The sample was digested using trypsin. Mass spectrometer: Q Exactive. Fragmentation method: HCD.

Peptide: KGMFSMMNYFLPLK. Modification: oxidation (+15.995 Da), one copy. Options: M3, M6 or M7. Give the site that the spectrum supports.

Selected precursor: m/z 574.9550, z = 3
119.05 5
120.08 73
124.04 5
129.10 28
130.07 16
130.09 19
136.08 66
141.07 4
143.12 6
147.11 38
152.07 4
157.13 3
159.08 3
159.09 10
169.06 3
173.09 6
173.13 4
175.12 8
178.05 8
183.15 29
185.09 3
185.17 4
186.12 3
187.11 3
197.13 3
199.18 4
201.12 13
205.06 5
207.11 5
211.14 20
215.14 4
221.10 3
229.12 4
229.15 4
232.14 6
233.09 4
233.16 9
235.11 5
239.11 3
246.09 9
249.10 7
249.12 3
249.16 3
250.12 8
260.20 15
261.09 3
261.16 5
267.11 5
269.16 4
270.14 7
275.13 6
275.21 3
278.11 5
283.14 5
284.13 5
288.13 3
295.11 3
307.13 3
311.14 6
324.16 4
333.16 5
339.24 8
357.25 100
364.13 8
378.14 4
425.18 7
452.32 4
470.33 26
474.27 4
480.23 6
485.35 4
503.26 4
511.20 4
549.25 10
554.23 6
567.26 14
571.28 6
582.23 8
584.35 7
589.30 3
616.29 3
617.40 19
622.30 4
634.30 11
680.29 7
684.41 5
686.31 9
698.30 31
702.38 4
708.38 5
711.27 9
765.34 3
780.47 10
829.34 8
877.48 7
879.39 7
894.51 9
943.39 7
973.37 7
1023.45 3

b5(2+) at 284.13, b4 at 480.23 and b5 at 567.26 will fit M3 but will not fit M6. The modification must be on M3, not on M7, to fit b4 at 480.23, b5 at 567.26 and b6 at 698.30. With the modification at M3, the peptide reads KGM(ox)FSMMNYFLPLK.

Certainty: 99%
Matched peaks: imm. F (120.08), y1-H2O (129.10), y1-NH3 (130.09), imm. Y (136.08), y1 (147.11), internal LP-CO (183.15), b2 (186.12), internal GM(ox) (205.06), internal FS-CO (207.11), internal LP (211.14), internal FL-CO (233.16), internal FS (235.11), internal MN (246.09), internal NY-CO (250.12), y2 (260.20), internal FL (261.16), b3-CH4SO (269.16), b5-H2O(2+) (275.13), internal NY (278.11), internal YF-CO (283.14), b5(2+) (284.13), internal M(ox)F (295.11), internal YF (311.14), b3 (333.16), y3-H2O (339.24), y3 (357.25), internal NYF (425.18), y4-H2O (452.32), y4 (470.33), b4 (480.23), b5-CH4SO (503.26), b5-H2O (549.25), b5 (567.26), y5 (617.40), b6-CH4SO (634.30), b6-H2O (680.29), b6 (698.30), b7-CH4SO (765.34), y6 (780.47), b7 (829.34), y7-NH3 (877.48), b8-CH4SO (879.39), y7 (894.51), b8 (943.39)